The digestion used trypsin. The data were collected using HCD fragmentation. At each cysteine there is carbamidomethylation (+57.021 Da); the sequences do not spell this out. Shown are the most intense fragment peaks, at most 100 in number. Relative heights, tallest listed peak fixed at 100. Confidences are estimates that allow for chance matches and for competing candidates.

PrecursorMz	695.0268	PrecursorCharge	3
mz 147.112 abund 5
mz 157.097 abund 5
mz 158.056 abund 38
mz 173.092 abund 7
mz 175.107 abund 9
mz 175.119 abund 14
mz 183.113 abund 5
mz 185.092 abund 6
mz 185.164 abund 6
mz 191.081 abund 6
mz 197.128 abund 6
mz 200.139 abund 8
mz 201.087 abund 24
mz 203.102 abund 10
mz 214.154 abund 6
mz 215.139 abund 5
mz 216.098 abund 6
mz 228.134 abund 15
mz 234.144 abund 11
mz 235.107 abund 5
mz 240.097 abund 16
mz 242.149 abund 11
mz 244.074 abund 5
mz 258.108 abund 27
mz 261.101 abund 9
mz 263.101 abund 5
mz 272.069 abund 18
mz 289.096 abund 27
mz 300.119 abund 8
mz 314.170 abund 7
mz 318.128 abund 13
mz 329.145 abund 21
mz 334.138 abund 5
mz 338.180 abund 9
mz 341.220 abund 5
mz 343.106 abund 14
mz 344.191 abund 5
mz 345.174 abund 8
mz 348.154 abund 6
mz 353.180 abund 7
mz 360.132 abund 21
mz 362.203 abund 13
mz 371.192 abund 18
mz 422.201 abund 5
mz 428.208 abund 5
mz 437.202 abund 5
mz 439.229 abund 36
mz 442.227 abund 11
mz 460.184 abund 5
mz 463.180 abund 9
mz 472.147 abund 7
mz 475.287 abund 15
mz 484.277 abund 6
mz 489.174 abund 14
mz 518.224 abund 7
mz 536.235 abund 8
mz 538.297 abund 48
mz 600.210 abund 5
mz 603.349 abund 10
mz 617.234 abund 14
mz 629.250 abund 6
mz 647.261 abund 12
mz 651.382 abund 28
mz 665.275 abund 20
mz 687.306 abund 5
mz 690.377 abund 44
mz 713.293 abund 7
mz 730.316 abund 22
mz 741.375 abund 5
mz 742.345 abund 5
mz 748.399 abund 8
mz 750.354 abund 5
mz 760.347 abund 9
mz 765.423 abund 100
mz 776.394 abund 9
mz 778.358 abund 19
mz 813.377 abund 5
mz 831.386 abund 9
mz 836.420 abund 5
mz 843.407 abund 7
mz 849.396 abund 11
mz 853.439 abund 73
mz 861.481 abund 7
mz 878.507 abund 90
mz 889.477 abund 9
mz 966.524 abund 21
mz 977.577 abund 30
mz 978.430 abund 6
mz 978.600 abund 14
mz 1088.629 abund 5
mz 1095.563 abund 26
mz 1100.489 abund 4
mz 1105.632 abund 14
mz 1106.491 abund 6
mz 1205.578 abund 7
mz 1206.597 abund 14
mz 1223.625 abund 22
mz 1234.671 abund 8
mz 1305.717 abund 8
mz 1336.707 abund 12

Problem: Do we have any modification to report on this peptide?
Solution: Negative.

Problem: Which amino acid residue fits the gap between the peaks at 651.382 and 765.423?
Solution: It works out to 114.041, which fits asparagine (N) (residue mass 114.043).

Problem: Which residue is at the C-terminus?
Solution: Arginine (R)

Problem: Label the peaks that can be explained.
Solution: internal AE-28 173.09, a2 175.11, y1 175.12, b2-18 185.09, internal QV-28 200.14, internal AE 201.09, b2 203.10, internal QV 228.13, internal DF-28 235.11, internal EQ-18 240.10, internal EQ 258.11, internal DF 263.10, b3-18 300.12, internal AEI 314.17, b3 318.13, internal AEQ 329.15, internal DFA 334.14, y2 338.18, internal QVI 341.22, internal FAE 348.15, y3-17 422.20, y3 439.23, internal IAEQ 442.23, internal DFAE 463.18, b5-18 518.22, b5 536.24, y4 538.30, b6-18 647.26, y5 651.38, b6 665.28, y6-17 748.40, b7-18 760.35, y6 765.42, b7 778.36, b8-18 831.39, b8 849.40, y7-17 861.48, y7 878.51, y8 977.58, b9 978.43, y9 1105.63, b10 1106.49, b11 1205.58, y10 1234.67, y11 1305.72

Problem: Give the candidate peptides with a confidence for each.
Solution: TTDFAEIAEQVINLVTYR
Match confidence: almost certain, 99%
Not ruled out: none close

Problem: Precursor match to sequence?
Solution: Compared with the calculated m/z (695.0284), the error amounts to -2.3 ppm.